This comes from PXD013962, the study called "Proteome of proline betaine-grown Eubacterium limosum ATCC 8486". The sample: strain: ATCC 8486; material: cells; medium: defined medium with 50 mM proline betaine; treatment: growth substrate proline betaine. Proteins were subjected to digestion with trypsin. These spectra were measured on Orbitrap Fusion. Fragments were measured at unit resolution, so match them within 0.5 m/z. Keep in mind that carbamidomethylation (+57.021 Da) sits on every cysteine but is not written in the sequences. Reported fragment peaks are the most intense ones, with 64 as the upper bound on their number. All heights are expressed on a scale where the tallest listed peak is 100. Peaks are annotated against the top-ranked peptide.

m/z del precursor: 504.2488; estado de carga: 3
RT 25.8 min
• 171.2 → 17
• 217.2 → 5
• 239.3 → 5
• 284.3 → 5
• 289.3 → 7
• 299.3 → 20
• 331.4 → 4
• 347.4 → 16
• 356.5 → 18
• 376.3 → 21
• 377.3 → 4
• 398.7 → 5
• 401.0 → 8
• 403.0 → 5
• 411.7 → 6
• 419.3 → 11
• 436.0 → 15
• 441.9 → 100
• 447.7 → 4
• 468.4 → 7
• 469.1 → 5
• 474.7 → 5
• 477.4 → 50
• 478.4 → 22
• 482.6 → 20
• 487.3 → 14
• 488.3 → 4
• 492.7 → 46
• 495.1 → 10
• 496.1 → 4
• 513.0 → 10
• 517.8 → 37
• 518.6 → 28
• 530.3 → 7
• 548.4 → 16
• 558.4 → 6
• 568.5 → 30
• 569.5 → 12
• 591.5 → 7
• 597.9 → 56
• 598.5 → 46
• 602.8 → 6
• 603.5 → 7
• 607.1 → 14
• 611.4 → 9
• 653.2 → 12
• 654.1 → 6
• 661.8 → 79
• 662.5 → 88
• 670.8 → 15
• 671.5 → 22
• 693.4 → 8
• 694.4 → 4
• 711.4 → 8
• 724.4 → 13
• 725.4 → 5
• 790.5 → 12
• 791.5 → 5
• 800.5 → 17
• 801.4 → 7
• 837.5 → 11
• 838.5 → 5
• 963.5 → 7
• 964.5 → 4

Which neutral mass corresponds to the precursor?
The m/z less the proton mass (1.00728), all multiplied by 3, is 1509.725 Da.

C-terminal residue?
It is arginine (R).

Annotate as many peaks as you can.
171.2 b2; 239.3 y4^2; 289.3 y2; 299.3 b3; 356.5 y6^2 or b4; 376.3 y3; 377.3 y3 isotope; 401.0 b8^2; 468.4 y8-18^2; 477.4 y4; 482.6 b9^2; 487.3 b5; 488.3 b5 isotope; 513.0 y9^2; 517.8 b10^2; 548.4 y5; 558.4 b6; 568.5 b11^2; 597.9 y11-18^2; 607.1 y11^2; 670.8 y12^2; 671.5 b7; 693.4 y6-18; 694.4 y6-18 isotope; 800.5 b8; 801.4 b8 isotope; 963.5 b9; 964.5 b9 isotope

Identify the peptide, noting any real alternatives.
* AVQGMALEYATSNR, probability 99%

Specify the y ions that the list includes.
y2, y3, y4, y5, y9, y11 and y12.